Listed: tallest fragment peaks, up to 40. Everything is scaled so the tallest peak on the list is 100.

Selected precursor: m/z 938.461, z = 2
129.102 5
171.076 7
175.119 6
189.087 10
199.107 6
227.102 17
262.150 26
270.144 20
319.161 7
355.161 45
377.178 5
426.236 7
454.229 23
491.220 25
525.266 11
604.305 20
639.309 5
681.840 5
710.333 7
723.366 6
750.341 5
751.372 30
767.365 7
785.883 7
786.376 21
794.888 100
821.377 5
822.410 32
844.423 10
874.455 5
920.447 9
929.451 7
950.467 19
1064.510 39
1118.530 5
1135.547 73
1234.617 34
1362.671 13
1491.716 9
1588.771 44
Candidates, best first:
#1 STVPEQVANQAFINDSR 99%
Modified residues: none | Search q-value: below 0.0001 | Measured neutral mass: 1874.907 Da
Marked peaks:
b2-H2O 171.076
y1 175.119
b2 189.087
int(PE-CO) 199.107
int(PE) 227.102
y2 262.150
b3-H2O 270.144
int(PEQ) 355.161
y3 377.178
int(VPEQ) 454.229
y4 491.220
int(PEQVA) 525.266
y5 604.305
int(PEQVAN) 639.309
y12²⁺ 681.840
b7-H2O 723.366
y6 751.372
y14-H2O²⁺ 785.883
y14-NH3²⁺ 786.376
y14²⁺ 794.888
y7 822.410
y15²⁺ 844.423
precursor-H2O²⁺ 929.451
y8 950.467
y9 1064.510
y10-NH3 1118.530
y10 1135.547
y11 1234.617
y12 1362.671
y13 1491.716
y14 1588.771

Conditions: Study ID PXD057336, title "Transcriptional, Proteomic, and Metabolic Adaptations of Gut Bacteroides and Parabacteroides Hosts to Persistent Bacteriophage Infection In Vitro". Digested with trypsin. These are HCD spectra acquired on Orbitrap Exploris 480.